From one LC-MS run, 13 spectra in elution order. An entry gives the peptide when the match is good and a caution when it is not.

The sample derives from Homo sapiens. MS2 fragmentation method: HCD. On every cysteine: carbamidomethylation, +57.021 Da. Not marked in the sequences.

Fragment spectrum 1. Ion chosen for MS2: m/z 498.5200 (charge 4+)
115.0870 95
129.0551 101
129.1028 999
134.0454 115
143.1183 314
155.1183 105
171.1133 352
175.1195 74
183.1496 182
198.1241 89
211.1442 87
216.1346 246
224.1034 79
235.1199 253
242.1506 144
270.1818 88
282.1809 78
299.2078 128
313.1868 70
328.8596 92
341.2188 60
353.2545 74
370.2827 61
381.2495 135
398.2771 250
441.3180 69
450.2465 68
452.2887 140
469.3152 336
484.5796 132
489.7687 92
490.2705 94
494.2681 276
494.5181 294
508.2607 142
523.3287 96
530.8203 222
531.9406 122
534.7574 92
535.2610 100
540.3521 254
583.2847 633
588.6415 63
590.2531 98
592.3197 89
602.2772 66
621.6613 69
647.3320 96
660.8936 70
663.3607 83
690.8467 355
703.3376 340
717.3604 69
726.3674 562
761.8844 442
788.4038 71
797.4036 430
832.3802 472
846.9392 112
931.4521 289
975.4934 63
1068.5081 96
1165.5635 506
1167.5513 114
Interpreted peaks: 134.05 y1 | 590.25 y5 | 703.34 y6 | 832.38 y7 | 931.45 y8 | 1068.51 y9 | 534.76 y9++ | 1165.56 y10 | 583.28 y10++ | 647.33 y11++ | 690.85 y12++ | 726.37 y13++ | 484.58 y13+++ | 761.88 y14++ | 508.26 y14+++ | 797.40 y15++ | 531.94 y15+++ | 846.94 y16++ | 588.64 y17+++ | 621.66 y18+++ | 299.21 b3 | 398.28 b4 | 469.32 b5 | 540.35 b6 | 530.82 b11++ | 717.36 y13-H2O++ | 788.40 y15-H2O++ | 211.14 b2-NH3 | 282.18 b3-NH3 | 381.25 b4-NH3 | 452.29 b5-NH3 | 523.33 b6-NH3 | 370.28 a4 | 441.32 a5 | 494.27 precursor-NH3++++ | 143.12 int. VA-CO | 171.11 int. VA | 198.12 int. SK-H2O | 216.13 int. SK | 235.12 int. PH | 242.15 int. AVA | 270.18 int. VAV | 313.19 int. SKP | 341.22 int. VAVA | 450.25 int. SKPH | 494.52 precursor-NH3++++ 13C | 535.26 y9++ 13C
Sequences that fit: {"KVAVAAASKPHVEIRQDGD": 0.90}
Mods: none | Protein's organism: Homo sapiens | Precursor neutral mass: 1990.051 Da

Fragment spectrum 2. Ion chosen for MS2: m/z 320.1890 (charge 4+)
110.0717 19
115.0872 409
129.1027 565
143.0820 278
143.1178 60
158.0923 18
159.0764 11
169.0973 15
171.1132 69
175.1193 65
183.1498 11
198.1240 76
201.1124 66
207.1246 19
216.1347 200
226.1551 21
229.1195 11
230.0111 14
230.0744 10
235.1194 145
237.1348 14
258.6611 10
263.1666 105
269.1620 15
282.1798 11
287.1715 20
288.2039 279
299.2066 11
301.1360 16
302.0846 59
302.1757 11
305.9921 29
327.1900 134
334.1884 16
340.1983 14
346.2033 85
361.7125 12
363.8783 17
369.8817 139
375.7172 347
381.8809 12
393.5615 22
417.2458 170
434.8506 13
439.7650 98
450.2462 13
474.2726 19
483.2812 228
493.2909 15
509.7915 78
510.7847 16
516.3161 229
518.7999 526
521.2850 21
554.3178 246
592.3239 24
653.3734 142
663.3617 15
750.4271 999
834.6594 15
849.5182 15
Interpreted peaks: 175.12 y1 | 288.20 y2 | 417.25 y3 | 516.32 y4 | 258.66 y4++ | 653.37 y5 | 327.19 y5++ | 750.43 y6 | 375.72 y6++ | 439.77 y7++ | 483.28 y8++ | 518.80 y9++ | 346.20 y9+++ | 554.32 y10++ | 369.88 y10+++ | 393.56 y11+++ | 171.11 b2 | 158.09 y1-NH3 | 474.27 y8-H2O++ | 509.79 y9-H2O++ | 143.12 a2 | 115.09 int. AA-CO | 143.08 int. AA | 159.08 int. AS | 198.12 int. SK-H2O | 207.12 int. PH-CO | 216.13 int. SK | 226.16 int. KP | 229.12 int. VE | 235.12 int. PH | 237.13 int. HV | 269.16 int. ASK-H2O | 287.17 int. ASK | 334.19 int. PHV | 450.25 int. SKPH | 110.07 immonium H
Sequences that fit: {"VAAASKPHVEIR": 0.99}
Mods: none | Protein's organism: Homo sapiens | Precursor neutral mass: 1276.727 Da

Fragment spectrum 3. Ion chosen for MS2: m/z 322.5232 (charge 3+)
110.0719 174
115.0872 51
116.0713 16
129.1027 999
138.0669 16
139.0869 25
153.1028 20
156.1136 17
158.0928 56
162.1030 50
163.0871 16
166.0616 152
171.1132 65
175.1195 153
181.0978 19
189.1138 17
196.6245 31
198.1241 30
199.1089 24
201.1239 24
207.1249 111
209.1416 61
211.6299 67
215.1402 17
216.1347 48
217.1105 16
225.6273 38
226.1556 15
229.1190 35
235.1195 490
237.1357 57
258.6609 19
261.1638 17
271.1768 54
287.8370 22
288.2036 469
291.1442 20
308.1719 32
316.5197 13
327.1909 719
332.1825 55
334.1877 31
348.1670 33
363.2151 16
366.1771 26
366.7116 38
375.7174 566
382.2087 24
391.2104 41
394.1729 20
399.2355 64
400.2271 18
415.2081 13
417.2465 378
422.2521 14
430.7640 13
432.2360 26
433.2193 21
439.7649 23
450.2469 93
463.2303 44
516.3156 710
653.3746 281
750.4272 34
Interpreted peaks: 175.12 y1 | 288.20 y2 | 417.25 y3 | 516.32 y4 | 258.66 y4++ | 653.37 y5 | 327.19 y5++ | 750.43 y6 | 375.72 y6++ | 439.76 y7++ | 216.13 b2 | 450.25 b4 | 225.63 b4++ | 158.09 y1-NH3 | 271.18 y2-NH3 | 399.24 y3-H2O | 366.71 y6-H2O++ | 430.76 y7-H2O++ | 198.12 b2-H2O | 199.11 b2-NH3 | 432.24 b4-H2O | 433.22 b4-NH3 | 422.25 a4 | 316.52 precursor-H2O+++ | 201.12 int. VE-CO | 207.12 int. PH-CO | 209.14 int. HV-CO | 226.16 int. KP | 229.12 int. VE | 235.12 int. PH | 237.14 int. HV | 334.19 int. PHV | 348.17 int. HVE-H2O | 363.22 int. KPH | 366.18 int. HVE | 463.23 int. PHVE | 110.07 immonium H
Sequences that fit: {"SKPHVEIR": 0.99}
Mods: none | Protein's organism: Homo sapiens | Precursor neutral mass: 964.548 Da

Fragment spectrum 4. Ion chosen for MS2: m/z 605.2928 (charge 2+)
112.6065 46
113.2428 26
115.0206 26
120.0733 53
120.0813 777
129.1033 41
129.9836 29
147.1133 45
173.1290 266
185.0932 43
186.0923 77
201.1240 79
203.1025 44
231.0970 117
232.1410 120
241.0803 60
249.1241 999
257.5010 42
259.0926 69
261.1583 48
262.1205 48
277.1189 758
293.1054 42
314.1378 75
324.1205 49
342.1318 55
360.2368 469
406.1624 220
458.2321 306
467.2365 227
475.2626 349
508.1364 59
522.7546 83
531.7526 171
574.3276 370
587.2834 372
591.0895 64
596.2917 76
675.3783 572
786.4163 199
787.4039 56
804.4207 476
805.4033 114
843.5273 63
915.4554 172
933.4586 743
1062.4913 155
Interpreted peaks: 147.11 y1 | 360.24 y3 | 475.26 y4 | 574.33 y5 | 675.38 y6 | 804.42 y7 | 933.46 y8 | 467.24 y8++ | 1062.49 y9 | 531.75 y9++ | 277.12 b2 | 406.16 b3 | 129.10 y1-H2O | 458.23 y4-NH3 | 786.42 y7-H2O | 787.40 y7-NH3 | 915.46 y8-H2O | 522.75 y9-H2O++ | 249.12 a2 | 596.29 precursor-H2O++ | 173.13 int. TV-CO | 201.12 int. TV | 203.10 int. ET-CO | 231.10 int. ET | 241.08 int. EE-H2O | 259.09 int. EE | 120.08 immonium F
Sequences that fit: {"FEEETVDGRK": 0.99}
Mods: none | Protein's organism: Homo sapiens | Precursor neutral mass: 1208.571 Da

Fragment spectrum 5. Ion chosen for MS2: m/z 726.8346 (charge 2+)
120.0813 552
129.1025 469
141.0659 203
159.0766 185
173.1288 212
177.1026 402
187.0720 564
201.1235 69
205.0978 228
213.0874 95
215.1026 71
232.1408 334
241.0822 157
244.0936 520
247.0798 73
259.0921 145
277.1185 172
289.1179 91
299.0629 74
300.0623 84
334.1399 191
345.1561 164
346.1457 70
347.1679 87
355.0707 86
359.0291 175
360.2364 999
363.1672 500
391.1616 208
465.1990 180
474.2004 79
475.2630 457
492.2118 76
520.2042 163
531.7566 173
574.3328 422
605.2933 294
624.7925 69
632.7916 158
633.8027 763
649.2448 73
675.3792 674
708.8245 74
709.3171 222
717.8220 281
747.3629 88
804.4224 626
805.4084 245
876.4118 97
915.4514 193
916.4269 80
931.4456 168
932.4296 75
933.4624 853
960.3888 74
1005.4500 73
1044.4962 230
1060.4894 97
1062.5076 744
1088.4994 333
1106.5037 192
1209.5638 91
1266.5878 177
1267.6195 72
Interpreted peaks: 360.24 y3 | 475.26 y4 | 574.33 y5 | 675.38 y6 | 804.42 y7 | 933.46 y8 | 1062.51 y9 | 531.76 y9++ | 1209.56 y10 | 605.29 y10++ | 1266.59 y11 | 633.80 y11++ | 187.07 b2 | 244.09 b3 | 391.16 b4 | 520.20 b5 | 649.24 b6 | 129.10 y1-H2O | 915.45 y8-H2O | 1044.50 y9-H2O | 624.79 y11-H2O++ | 960.39 b9-H2O | 159.08 a2 | 363.17 a4 | 492.21 a5 | 717.82 precursor-H2O++ | 173.13 int. TV-CO | 177.10 int. GF-CO | 201.12 int. TV | 205.10 int. GF | 215.10 int. VD | 241.08 int. EE-H2O | 259.09 int. EE | 277.12 int. FE | 334.14 int. EGF | 120.08 immonium F
Sequences that fit: {"GEGFEEETVDGRK": 0.99}
Mods: none | Protein's organism: Homo sapiens | Precursor neutral mass: 1451.655 Da

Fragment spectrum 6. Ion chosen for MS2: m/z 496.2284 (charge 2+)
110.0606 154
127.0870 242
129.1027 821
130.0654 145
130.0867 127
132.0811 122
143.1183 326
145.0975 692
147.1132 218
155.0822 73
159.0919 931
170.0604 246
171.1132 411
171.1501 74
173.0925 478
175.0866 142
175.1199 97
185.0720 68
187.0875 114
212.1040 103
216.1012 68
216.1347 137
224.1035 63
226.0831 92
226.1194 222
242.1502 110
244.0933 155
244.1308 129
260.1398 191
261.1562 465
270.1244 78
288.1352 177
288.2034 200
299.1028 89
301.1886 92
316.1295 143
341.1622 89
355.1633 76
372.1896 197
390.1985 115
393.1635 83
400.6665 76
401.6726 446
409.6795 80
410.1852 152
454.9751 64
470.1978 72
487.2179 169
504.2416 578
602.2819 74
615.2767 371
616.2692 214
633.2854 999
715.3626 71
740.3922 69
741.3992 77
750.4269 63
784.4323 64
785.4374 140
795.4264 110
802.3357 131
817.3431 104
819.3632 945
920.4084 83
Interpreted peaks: 147.11 y1 | 261.16 y2 | 390.20 y3 | 504.24 y4 | 633.29 y5 | 819.36 y6 | 410.19 y6++ | 920.41 y7 | 173.09 b2 | 129.10 y1-H2O | 130.09 y1-NH3 | 244.13 y2-NH3 | 372.19 y3-H2O | 615.28 y5-H2O | 802.34 y6-NH3 | 401.67 y6-NH3++ | 155.08 b2-H2O | 341.16 b3-H2O | 145.10 a2 | 487.22 precursor-H2O++ | 226.08 int. EN-H2O | 244.09 int. EN | 260.14 int. TW-CO | 270.12 int. TW-H2O | 288.14 int. TW | 316.13 int. WE | 159.09 immonium W
Sequences that fit: {"ATWENENK": 0.99}
Mods: none | Protein's organism: Homo sapiens | Precursor neutral mass: 990.442 Da

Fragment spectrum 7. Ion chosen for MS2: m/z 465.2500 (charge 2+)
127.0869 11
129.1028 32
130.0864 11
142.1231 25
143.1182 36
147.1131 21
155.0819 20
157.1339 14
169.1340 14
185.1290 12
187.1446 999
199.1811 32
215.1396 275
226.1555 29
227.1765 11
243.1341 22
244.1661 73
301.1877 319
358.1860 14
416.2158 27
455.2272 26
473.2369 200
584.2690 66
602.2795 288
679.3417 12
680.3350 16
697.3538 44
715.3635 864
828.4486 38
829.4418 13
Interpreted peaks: 147.11 y1 | 244.17 y2 | 301.19 y3 | 416.22 y4 | 473.24 y5 | 602.28 y6 | 715.36 y7 | 358.19 y7++ | 828.45 y8 | 215.14 b2 | 129.10 y1-H2O | 130.09 y1-NH3 | 226.16 y2-H2O | 455.23 y5-H2O | 584.27 y6-H2O | 697.35 y7-H2O | 187.14 a2 | 127.09 int. GP-CO | 155.08 int. GP | 199.18 int. LL-CO | 227.18 int. LL | 243.13 int. LE
Sequences that fit: {"TLLEGDGPK": 0.99}
Mods: none | Protein's organism: Homo sapiens | Precursor neutral mass: 928.485 Da

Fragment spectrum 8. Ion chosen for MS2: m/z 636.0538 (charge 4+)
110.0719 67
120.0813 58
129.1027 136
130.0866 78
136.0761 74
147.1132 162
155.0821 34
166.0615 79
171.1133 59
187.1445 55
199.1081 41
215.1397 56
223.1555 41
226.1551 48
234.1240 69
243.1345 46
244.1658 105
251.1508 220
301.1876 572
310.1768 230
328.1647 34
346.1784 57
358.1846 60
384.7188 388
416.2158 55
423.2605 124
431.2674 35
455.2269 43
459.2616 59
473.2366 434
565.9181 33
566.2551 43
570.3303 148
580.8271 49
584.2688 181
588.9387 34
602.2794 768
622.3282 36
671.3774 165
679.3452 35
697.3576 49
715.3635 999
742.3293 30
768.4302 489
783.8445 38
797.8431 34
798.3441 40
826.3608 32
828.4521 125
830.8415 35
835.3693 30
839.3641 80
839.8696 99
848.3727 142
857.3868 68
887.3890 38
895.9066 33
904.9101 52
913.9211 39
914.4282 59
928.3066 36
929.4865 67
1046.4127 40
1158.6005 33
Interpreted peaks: 147.11 y1 | 244.17 y2 | 301.19 y3 | 416.22 y4 | 473.24 y5 | 602.28 y6 | 715.36 y7 | 358.18 y7++ | 828.45 y8 | 1158.60 y11 | 857.39 b14++ | 129.10 y1-H2O | 130.09 y1-NH3 | 226.16 y2-H2O | 455.23 y5-H2O | 584.27 y6-H2O | 697.36 y7-H2O | 155.08 b2-H2O | 798.34 b13-NH3++ | 187.14 int. TL-CO | 215.14 int. TL | 223.16 int. IH-CO | 243.13 int. LE | 251.15 int. IH | 110.07 immonium H
Sequences that fit: {"ATWENENKIHCTQTLLEGDGPK": 0.90}
Mods: only the fixed ones | Protein's organism: Homo sapiens | Precursor neutral mass: 2540.186 Da

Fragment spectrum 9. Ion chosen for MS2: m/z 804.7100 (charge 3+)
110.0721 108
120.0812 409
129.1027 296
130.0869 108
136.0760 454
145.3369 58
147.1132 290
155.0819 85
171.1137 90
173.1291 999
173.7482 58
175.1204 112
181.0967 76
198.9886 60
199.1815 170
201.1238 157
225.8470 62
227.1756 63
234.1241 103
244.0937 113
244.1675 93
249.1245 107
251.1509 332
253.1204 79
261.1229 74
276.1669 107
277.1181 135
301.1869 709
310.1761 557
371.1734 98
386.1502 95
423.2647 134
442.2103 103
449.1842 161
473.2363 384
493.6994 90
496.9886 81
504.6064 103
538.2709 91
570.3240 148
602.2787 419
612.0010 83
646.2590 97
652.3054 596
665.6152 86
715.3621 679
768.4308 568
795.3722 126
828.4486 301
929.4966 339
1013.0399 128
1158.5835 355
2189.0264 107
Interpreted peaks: 147.11 y1 | 244.17 y2 | 301.19 y3 | 473.24 y5 | 602.28 y6 | 715.36 y7 | 828.45 y8 | 929.50 y9 | 129.10 y1-H2O | 130.09 y1-NH3 | 110.07 immonium H
Sequences that fit: {"(+43.01)-WENENKIHCTQTLLEGDGPK": 0.90}
Mods: carbamylation on the N-terminus | Protein's organism: Homo sapiens | Precursor neutral mass: 2411.108 Da

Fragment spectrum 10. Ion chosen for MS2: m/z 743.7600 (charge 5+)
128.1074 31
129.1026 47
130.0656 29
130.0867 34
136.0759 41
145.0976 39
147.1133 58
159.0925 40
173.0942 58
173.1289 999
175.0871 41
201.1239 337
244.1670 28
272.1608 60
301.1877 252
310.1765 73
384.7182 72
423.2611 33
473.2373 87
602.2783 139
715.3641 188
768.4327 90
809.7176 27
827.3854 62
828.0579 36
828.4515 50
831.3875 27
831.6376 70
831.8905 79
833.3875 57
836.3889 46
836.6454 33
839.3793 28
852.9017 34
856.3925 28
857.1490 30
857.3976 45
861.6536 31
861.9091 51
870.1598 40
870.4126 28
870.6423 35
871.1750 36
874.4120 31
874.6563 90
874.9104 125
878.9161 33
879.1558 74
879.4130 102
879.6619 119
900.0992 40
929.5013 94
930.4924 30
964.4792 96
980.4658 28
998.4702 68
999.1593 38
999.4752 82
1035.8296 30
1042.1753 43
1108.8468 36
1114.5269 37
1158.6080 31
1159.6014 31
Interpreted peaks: 147.11 y1 | 244.17 y2 | 301.19 y3 | 473.24 y5 | 602.28 y6 | 715.36 y7 | 828.45 y8 | 929.50 y9 | 1158.61 y11 | 201.12 b2 | 129.10 y1-H2O | 130.09 y1-NH3 | 173.13 a2 | 145.10 int. AT-CO | 173.09 int. AT | 272.16 int. SLA | 159.09 immonium W | 1159.60 y11 13C
Sequences that fit: {"TVDGRKCRSLATWEN(+0.98)ENKIHCTQTLLEGDGPK": 0.35, "TVDGRKCRSLATWENEN(+0.98)KIHCTQTLLEGDGPK": 0.30, "TVDGRKCRSLATWENENKIHCTQTLLEGDGPK via the M+1 peak": 0.15, "TVDGRKCRSLATWENENKIHCTQ(+0.98)TLLEGDGPK": 0.10}
Protein's organism: Homo sapiens | Precursor neutral mass: 3713.764 Da

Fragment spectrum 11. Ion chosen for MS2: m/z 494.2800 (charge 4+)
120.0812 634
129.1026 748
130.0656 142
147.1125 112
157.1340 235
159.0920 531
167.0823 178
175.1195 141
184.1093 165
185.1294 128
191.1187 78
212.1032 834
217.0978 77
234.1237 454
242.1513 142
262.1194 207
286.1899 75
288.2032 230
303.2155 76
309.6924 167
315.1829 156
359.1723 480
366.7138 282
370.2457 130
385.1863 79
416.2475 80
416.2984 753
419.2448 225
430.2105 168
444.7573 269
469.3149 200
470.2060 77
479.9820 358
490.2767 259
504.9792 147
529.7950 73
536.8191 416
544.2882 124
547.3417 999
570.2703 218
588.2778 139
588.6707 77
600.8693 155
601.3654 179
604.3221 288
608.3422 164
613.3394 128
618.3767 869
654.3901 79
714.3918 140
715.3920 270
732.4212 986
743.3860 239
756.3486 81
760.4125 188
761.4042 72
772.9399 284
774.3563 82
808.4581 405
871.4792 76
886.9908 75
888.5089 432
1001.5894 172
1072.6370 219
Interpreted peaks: 147.11 y1 | 303.22 y2 | 416.30 y3 | 547.34 y4 | 618.38 y5 | 309.69 y5++ | 732.42 y6 | 366.71 y6++ | 416.25 y7++ | 888.51 y8 | 444.76 y8++ | 1001.59 y9 | 1072.64 y10 | 536.82 y10++ | 600.87 y11++ | 774.36 b6 | 714.39 b13++ | 129.10 y1-H2O | 286.19 y2-NH3 | 715.39 y6-NH3 | 871.48 y8-NH3 | 756.35 b6-H2O | 157.13 int. AL-CO | 185.13 int. AL | 242.15 int. ALG | 370.25 int. KALG | 430.21 int. NAML | 120.08 immonium F | 601.37 y11++ 13C
Sequences that fit: {"(+42.01)-NFDELLKALGVNAMLRK": 0.99}
Mods: acetylation on the N-terminus | Protein's organism: Homo sapiens | Precursor neutral mass: 1973.091 Da

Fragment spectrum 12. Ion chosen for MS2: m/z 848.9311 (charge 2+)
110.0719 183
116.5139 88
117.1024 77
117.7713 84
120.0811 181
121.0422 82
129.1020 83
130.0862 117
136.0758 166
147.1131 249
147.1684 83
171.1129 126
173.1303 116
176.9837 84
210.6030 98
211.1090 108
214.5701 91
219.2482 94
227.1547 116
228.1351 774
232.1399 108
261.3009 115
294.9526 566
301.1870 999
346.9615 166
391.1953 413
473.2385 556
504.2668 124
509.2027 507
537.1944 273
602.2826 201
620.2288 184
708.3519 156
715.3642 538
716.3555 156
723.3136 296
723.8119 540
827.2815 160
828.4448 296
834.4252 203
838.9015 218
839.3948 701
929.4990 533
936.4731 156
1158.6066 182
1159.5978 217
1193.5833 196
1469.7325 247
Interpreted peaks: 147.11 y1 | 301.19 y3 | 473.24 y5 | 602.28 y6 | 715.36 y7 | 828.44 y8 | 929.50 y9 | 1158.61 y11 | 129.10 y1-H2O | 130.09 y1-NH3 | 110.07 immonium H
Sequences that fit: {"KIHCTQTLLEGDGPK": 0.90}
Mods: only the fixed ones | Protein's organism: Homo sapiens | Precursor neutral mass: 1695.848 Da

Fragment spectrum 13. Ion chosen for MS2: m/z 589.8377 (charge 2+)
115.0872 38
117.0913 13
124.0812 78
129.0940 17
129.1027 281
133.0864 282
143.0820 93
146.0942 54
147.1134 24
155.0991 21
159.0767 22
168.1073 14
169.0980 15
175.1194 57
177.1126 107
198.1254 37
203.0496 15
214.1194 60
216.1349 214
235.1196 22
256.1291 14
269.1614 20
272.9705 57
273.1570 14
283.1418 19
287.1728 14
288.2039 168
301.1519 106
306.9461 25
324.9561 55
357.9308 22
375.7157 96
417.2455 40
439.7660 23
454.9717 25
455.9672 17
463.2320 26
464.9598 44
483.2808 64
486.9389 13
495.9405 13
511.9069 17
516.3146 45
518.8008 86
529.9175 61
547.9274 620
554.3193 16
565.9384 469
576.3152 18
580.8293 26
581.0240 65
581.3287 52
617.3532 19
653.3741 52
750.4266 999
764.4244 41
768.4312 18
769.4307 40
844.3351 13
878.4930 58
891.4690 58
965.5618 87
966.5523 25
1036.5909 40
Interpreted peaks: 175.12 y1 | 288.20 y2 | 417.25 y3 | 516.31 y4 | 653.37 y5 | 750.43 y6 | 375.72 y6++ | 439.77 y7++ | 965.56 y8 | 483.28 y8++ | 1036.59 y9 | 518.80 y9++ | 554.32 y10++ | 143.08 b2 | 214.12 b3 | 301.15 b4 | 891.47 b9 | 283.14 b4-H2O | 115.09 a2 | 273.16 a4 | 580.83 precursor-H2O++ | 581.33 precursor-NH3++ | 159.08 int. AS | 198.13 int. SK-H2O | 216.13 int. SK | 235.12 int. PH | 269.16 int. ASK-H2O | 287.17 int. ASK | 463.23 int. PHVE | 576.32 int. PHVEI
Sequences that fit: {"AAASKPHVEIR": 0.99}
Mods: none | Protein's organism: Homo sapiens | Precursor neutral mass: 1177.661 Da